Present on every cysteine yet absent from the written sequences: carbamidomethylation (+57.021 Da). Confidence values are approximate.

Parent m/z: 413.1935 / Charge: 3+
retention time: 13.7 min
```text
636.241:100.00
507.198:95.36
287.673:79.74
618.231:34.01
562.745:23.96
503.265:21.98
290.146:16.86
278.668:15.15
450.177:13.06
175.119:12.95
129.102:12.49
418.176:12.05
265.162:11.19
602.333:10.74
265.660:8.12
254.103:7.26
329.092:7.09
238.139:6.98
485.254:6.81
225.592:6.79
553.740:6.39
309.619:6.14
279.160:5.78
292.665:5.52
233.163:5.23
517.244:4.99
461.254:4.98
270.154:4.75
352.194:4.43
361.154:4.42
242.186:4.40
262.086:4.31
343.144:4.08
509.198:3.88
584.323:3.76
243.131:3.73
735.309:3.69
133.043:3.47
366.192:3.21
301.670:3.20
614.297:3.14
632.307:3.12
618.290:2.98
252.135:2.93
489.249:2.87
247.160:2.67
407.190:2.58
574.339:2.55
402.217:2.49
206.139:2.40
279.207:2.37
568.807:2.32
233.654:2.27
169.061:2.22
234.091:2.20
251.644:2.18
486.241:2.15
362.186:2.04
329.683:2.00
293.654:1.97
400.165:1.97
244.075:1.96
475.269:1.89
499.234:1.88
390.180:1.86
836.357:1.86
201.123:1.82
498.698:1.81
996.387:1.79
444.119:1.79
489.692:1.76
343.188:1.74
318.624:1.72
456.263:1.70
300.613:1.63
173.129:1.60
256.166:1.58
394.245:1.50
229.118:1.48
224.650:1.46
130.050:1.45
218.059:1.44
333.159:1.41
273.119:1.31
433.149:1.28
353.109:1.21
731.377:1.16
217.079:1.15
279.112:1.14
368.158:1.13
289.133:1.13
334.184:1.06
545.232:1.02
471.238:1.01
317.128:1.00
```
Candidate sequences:
- LKCTVEGCDR	confident
Mods: only the fixed ones | Molecular formula: C48H84N16O18S2 | Theoretical neutral mass: 1236.5591 Da | Residues the ladder does not order: none
Annotation:
175.119 → y1 +R
290.146 → y2 +D
450.177 → y3 +C
225.592 → y3^2
507.198 → y4 +G
254.103 → y4^2
636.241 → y5 +E
318.624 → y5^2
735.309 → y6 +V
368.158 → y6^2
836.357 → y7 +T
996.387 → y8 +C
498.698 → y8^2
562.745 → y9^2 +K
242.186 → b2 +LK
402.217 → b3 +C
503.265 → b4 +T
252.135 → b4^2
602.333 → b5 +V
301.670 → b5^2
731.377 → b6 +E
366.192 → b6^2
273.119 → y2-NH3
433.149 → y3-NH3
217.079 → y3-NH3^2
618.231 → y5-H2O
309.619 → y5-H2O^2
489.692 → y8-H2O^2
553.740 → y9-H2O^2
485.254 → b4-H2O
486.241 → b4-NH3
243.131 → b4-H2O^2
584.323 → b5-H2O
292.665 → b5-H2O^2
475.269 → a4
574.339 → a5
407.190 → prec-H2O^3
173.129 → internal TV-CO
201.123 → internal TV
218.059 → internal GC
229.118 → internal VE
234.091 → internal CT-CO
244.075 → internal CT-H2O
262.086 → internal CT
289.133 → internal KC
343.144 → internal CTV-H2O
361.154 → internal CTV
390.180 → internal KCT
489.249 → internal KCTV
133.043 → immonium C(cam)

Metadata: Frag. method: HCD. No biological sample was used; the peptides were synthesised.